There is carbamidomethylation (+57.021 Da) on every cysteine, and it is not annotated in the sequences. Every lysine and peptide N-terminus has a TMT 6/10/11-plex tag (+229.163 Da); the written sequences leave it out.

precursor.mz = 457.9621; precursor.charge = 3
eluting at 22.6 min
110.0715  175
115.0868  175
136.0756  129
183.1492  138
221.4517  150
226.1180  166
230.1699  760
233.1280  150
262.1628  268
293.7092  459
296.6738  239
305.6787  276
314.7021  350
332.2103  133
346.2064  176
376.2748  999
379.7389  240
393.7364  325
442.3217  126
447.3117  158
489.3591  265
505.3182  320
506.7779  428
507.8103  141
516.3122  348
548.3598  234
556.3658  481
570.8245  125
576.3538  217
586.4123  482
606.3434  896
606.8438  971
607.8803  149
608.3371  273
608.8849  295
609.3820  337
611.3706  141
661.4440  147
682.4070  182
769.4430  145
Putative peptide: RLEASPIK [near certain, 98%]
Calculated mass: 1370.8651 Da
Precursor error: -0.5 ppm
Cleavages seen: 4 of 7
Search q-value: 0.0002
Observed mass: 1370.864 Da
Stretches of unproven order: R1-E3, A4-S5
Peak identities: 230.1699 whole tag, 293.7092 y3++, 314.7021 b3++, 376.2748 y1, 393.7364 b5++, 489.3591 y2, 586.4123 y3, 611.3706 b3-NH3, 682.4070 b4-NH3, 769.4430 b5-NH3

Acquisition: This sample is of Oceanidesulfovibrio marinus origin. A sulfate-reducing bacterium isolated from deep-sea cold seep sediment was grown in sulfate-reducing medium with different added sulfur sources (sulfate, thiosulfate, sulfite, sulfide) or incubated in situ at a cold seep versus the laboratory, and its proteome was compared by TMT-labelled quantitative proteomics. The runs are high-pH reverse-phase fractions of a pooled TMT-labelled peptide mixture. Conditions of this sample: run type: fraction series; strain: CS1; material: cells. The digestion used trypsin. Fragmentation by HCD; spectra measured on Q Exactive Plus.